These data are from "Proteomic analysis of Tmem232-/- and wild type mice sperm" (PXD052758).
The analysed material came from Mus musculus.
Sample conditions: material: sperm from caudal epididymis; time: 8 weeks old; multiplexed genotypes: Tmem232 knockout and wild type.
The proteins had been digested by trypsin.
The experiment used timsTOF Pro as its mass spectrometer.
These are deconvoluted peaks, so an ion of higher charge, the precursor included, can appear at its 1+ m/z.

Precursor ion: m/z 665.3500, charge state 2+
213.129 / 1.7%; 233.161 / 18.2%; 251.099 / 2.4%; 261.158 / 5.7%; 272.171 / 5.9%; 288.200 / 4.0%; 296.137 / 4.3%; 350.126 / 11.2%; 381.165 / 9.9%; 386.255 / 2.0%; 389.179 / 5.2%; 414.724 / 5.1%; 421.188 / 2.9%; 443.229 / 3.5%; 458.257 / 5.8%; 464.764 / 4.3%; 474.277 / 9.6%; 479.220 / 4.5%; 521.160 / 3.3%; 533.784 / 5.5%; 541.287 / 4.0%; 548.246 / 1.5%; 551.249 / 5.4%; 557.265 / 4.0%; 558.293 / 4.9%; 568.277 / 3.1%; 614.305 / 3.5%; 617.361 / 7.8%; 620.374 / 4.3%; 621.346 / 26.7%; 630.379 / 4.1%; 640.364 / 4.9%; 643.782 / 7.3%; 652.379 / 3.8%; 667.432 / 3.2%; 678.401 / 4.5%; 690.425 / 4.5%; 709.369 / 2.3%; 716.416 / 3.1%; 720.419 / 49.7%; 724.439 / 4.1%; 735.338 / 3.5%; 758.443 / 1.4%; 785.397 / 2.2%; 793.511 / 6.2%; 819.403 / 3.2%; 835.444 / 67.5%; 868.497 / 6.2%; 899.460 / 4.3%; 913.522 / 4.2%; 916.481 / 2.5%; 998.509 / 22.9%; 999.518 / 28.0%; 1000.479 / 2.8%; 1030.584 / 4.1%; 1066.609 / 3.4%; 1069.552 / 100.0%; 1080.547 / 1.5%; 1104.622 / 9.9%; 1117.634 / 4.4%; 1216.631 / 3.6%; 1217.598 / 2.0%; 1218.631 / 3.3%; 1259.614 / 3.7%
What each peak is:
m/z 288.20: y2 +LR
m/z 474.28: y3 +W
m/z 621.35: y4 +F
m/z 720.42: y5 +V
m/z 835.44: y6 +D
m/z 998.51: y7 +Y
m/z 1069.55: y8 +A
m/z 1216.63: y9 +F
m/z 261.16: b2 +LF
m/z 709.37: b6
m/z 233.16: a2
m/z 548.25: int. DVFW
m/z 999.52: y7 iso1
Sequence: LFAYDVFWLR
P(correct): 99%
Modifications: none
Calculated mass: 1328.6917 Da
Precursor mass error: -4.7 ppm
Cleavages seen: 8 of 9
Precursor neutral mass: 1328.685 Da